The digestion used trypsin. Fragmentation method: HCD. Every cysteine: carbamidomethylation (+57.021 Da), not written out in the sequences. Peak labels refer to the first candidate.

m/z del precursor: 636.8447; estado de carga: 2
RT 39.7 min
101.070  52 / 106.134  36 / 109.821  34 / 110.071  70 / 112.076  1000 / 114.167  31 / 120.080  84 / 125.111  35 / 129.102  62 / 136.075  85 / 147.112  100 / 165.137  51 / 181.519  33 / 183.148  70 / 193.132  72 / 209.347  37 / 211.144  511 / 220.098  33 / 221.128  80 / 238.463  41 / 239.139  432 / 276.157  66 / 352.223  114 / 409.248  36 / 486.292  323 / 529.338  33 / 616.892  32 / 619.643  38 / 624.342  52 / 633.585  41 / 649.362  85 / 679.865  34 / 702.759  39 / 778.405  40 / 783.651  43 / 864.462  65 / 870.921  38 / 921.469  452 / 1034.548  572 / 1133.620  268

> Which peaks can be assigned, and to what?
147.112 y1 +K
276.157 y2 +E
486.292 y4 +PL
649.362 y5 +Y
864.462 y7 +SQ
921.469 y8 +G
1034.548 y9 +I
1133.620 y10 +V
239.139 b2 +(ac)-PV
352.223 b3 +I
409.248 b4 +G
624.342 b6 +SQ
129.102 y1-H2O
221.128 b2-H2O
112.076 a1
211.144 a2
101.070 Q immonium
136.075 Y immonium

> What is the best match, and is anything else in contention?
- (ac)-PVIGSQYPLEK	0.99

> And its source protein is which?
Quinone oxidoreductase (CRYZ, Q08257), residues 297 to 307.